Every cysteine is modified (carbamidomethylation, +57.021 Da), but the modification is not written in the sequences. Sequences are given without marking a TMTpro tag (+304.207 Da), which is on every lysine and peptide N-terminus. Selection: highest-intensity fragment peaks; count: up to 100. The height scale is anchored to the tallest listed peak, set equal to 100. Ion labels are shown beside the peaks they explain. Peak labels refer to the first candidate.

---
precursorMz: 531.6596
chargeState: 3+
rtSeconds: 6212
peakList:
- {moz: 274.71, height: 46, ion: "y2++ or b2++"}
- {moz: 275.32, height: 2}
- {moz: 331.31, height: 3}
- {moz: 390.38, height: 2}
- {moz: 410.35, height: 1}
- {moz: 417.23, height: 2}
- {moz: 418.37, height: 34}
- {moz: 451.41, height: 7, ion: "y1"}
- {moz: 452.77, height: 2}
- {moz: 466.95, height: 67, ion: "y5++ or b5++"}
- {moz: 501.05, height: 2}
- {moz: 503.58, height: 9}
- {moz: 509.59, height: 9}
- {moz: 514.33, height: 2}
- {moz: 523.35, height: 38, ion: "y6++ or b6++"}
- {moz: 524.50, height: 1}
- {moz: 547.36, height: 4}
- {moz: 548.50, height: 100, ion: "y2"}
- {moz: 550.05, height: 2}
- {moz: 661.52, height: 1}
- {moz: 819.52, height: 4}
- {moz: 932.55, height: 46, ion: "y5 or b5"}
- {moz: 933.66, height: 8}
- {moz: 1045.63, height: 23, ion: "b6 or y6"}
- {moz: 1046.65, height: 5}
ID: ENIRDIPK (confidence 80%); alternatively RSQQQLPK (confidence 10%)
More than one sequence is compatible with the scan.
Neutral mass: 1591.957 Da

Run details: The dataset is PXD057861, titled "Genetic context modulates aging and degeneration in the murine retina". Sample from Mus musculus. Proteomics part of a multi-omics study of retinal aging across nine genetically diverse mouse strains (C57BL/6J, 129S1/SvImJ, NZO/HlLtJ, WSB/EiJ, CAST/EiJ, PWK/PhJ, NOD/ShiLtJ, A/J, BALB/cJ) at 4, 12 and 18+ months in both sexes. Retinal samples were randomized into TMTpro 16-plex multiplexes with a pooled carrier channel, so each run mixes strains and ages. Experimental condition: material: retina; mixed conditions: nine mouse strains at 4, 12 and 18 months, both sexes, plus pooled carrier channel. The enzyme used for digestion was trypsin. Instrument: Orbitrap Eclipse (fragmentation by CID). Low-resolution MS/MS; allow 0.5 m/z on fragment masses.